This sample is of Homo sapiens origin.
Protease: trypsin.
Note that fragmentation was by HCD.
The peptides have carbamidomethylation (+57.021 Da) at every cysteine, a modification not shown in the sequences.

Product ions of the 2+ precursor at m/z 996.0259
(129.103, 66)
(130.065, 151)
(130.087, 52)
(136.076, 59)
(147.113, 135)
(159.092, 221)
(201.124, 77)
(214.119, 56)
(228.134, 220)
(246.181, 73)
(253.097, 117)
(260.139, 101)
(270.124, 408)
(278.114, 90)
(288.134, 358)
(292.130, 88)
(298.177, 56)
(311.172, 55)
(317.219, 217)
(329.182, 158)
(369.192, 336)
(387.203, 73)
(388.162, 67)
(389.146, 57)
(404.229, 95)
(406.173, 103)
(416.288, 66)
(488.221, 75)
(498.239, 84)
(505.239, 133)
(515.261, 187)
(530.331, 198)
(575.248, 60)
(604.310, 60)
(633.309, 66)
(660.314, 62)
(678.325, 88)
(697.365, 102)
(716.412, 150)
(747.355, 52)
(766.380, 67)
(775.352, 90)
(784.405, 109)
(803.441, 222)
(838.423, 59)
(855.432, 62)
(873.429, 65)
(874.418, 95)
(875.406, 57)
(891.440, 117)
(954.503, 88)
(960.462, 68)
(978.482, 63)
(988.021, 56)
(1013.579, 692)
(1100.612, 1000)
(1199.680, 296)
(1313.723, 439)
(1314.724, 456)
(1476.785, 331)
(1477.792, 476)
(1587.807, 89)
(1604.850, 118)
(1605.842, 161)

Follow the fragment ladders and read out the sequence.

The precursor ion (m/z 996.0259, charge 2+) has a neutral mass of 1990.037 Da.

Reading the y ions from the C-terminus, with water plus a proton (19.018) as the start:
y1 147.113: +128.095 = K
y2 246.181: +99.068 = V
y3 317.219: +71.038 = A
y4 416.288: +99.069 = V
y5 530.331: +114.043 = N
y6 716.412: +186.081 = W
y7 803.441: +87.029 = S
y9 1013.579: +210.138 = maybe L/I + P; order not shown
y10 1100.612: +87.033 = S
y11 1199.680: +99.068 = V
y12 1313.723: +114.043 = N
y13 1476.785: +163.062 = Y
y14 1604.850: +128.065 = Q
Gap from the last y ion to MH+: 386.19 = an unresolved gap

The b series goes from the N-terminus, and its starting value is a proton (1.007):
b2 288.134: +287.127 = maybe M + R, or T + W; order not shown
b3 387.203: +99.069 = V
b4 515.261: +128.058 = Q
b5 678.325: +163.064 = Y
b7 891.440: +213.115 = maybe G + R, or N + V; order not shown

What the steps support is {287.127}VQYNVS{210.138}SWNVAVK; they leave the rest open.

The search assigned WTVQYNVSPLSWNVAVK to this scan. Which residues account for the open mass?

287.127 = WT (calculated 287.127)
210.138 = PL (calculated 210.137)
Its calculated mass is 1990.031 Da, and the precursor gives 1990.037.

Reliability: 99%
Annotation: 147.11: y1, 246.18: y2, 317.22: y3, 416.29: y4, 530.33: y5, 716.41: y6, 803.44: y7, 1013.58: y9, 1100.61: y10, 1199.68: y11, 1313.72: y12, 1476.79: y13, 1604.85: y14, 288.13: b2, 387.20: b3, 515.26: b4, 678.33: b5, 891.44: b7, 129.10: y1-H2O, 130.09: y1-NH3, 1587.81: y14-NH3, 270.12: b2-H2O, 369.19: b3-H2O, 498.24: b4-NH3, 660.31: b5-H2O, 873.43: b7-H2O, 874.42: b7-NH3, 960.46: b8-H2O, 260.14: a2, 201.12: internal TV, 214.12: internal NV, 228.13: internal VQ, 278.11: internal YN, 292.13: internal QY, 298.18: internal SPL, 311.17: internal TVQ-H2O, 329.18: internal TVQ, 388.16: internal SWN, 406.17: internal QYN, 505.24: internal VQYN, 697.37: internal PLSWNV, 136.08: imm. Y, 159.09: imm. W, 1314.72: y12 13C, 1477.79: y13 13C, 1605.84: y14 13C